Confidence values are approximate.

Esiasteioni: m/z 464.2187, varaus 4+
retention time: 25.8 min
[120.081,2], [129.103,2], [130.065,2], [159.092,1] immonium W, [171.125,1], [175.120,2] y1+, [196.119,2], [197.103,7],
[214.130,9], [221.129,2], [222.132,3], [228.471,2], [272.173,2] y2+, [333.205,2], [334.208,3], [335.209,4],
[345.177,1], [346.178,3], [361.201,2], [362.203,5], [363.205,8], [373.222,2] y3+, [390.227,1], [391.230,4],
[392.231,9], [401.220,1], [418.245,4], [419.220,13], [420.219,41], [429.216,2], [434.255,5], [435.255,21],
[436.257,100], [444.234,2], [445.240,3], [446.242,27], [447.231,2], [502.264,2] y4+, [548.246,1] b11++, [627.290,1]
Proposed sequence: TERDTPGHGSGWAETPR
Conf.: fairly high
Alternative assignments: -
Modified residues: none
Calculated mass: 1852.8452 Da
Precursor error: +0.2 ppm
Bonds covered: 5 of 16
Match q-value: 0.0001
Source protein: Splicing factor 3B subunit 1 (SF3B1, O75533)
Position in protein: 299-315
Organism: Homo sapiens
Precursor neutral mass: 1852.846 Da

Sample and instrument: The material is from Homo sapiens. Recorded for this sample: strain: HEK-293T; material: nuclear extract; extract: mNeonGreen-Trap immunoprecipitation. Digestion enzyme: trypsin. The peptide ions were fragmented by HCD; the mass spectrometer was Orbitrap Exploris 480.